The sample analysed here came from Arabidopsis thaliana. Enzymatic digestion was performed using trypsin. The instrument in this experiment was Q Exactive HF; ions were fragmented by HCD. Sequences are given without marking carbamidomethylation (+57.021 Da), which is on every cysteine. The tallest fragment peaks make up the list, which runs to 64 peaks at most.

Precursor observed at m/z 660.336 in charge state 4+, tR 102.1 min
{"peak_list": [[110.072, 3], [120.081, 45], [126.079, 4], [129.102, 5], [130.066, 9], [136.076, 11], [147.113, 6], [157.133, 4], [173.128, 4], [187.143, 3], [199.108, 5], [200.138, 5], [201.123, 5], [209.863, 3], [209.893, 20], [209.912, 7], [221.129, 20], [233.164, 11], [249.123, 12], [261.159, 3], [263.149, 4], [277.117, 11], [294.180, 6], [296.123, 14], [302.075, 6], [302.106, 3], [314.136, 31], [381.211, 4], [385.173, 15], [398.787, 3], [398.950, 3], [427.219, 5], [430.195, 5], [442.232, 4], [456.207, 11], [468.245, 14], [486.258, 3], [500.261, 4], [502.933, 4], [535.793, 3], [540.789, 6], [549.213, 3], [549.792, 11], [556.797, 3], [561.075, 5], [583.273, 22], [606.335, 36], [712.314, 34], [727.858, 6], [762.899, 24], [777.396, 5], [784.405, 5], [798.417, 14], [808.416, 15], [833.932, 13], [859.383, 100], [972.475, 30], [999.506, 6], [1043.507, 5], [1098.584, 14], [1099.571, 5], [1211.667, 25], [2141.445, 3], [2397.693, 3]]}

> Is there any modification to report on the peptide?
No.

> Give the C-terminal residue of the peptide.
K = lysine.

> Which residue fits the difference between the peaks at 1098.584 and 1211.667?
The gap amounts to 113.083; the matching residue is leucine or isoleucine (L/I) at residue mass 113.084.

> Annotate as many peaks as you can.
- 147.11: y1
- 294.18: y2
- 381.21: y3
- 468.25: y4
- 583.27: y5
- 712.31: y6
- 859.38: y7
- 430.20: y7(2+)
- 972.48: y8
- 1043.51: y9
- 999.51: b8
- 500.26: b8(2+)
- 1098.58: b9
- 549.79: b9(2+)
- 1211.67: b10
- 606.34: b10(2+)
- 762.90: b13(2+)
- 798.42: b14(2+)
- 833.93: b15(2+)
- 129.10: y1-18
- 540.79: b9-18(2+)
- 199.11: int PT
- 233.16: int IF-28
- 249.12: int FE-28
- 261.16: int IF
- 277.12: int FE
- 296.12: int PTD-18
- 314.14: int PTD
- 385.17: int PTDA
- 427.22: int LPTD
- 456.21: int PTDAA
- 120.08: imm F

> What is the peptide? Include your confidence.
EKRDEDLLVLPTDAAIFEDSSFK (confident)

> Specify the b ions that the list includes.
b8, b9, b10, b13, b14 and b15.

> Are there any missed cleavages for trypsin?
2 in total, after K2 and R3.

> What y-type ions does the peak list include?
y1, y2, y3, y4, y5, y6, y7, y8 and y9.